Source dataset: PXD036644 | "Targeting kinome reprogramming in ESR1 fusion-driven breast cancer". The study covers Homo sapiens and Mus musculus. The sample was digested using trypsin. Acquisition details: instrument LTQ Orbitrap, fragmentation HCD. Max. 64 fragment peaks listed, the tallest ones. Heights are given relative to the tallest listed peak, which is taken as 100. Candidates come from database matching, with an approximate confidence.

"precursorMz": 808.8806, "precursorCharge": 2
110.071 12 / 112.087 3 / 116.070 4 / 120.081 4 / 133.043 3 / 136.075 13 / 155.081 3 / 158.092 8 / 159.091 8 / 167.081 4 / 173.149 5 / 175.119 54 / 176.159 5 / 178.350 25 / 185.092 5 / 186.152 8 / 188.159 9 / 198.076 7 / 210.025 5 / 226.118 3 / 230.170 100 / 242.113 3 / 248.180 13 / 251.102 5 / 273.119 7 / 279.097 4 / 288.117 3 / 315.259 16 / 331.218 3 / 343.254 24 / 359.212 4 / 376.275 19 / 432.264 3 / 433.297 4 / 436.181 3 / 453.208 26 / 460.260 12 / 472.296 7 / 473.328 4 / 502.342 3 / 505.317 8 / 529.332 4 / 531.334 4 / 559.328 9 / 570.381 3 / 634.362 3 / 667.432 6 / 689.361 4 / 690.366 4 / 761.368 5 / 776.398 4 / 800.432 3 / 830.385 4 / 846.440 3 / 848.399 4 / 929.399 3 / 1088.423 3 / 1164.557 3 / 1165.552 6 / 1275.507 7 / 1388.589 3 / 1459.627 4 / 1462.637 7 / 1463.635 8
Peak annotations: 112.087 is immonium R-NH3; 133.043 is immonium C(cam); 136.075 is immonium Y; 158.092 is y1-NH3; 159.091 is immonium W; 175.119 is y1; 230.170 is cleaved tag; 273.119 is y2-NH3; 288.117 is TAD internal; 315.259 is a1; 343.254 is b1; 436.181 is y3-NH3; 453.208 is y3; 529.332 is b2; 689.361 is b3; 776.398 is b4; 1088.423 is y9; 1164.557 is b8
Call: [TMT6plex]-LWC[Carbamidomethyl]STTADYDR, probability 0.99
Modified residues: a TMT 6/10/11-plex tag on the N-terminus and carbamidomethylation on C3
Elemental formula: C67[13C]4H106N17[15N]O23S
Mass error: -2.3 ppm
Backbone bonds with an ion: 6 of 10
Source protein: Cation-independent mannose-6-phosphate receptor (IGF2R, P11717)
Position in protein: 1925-1935
Observed mass: 1615.747 Da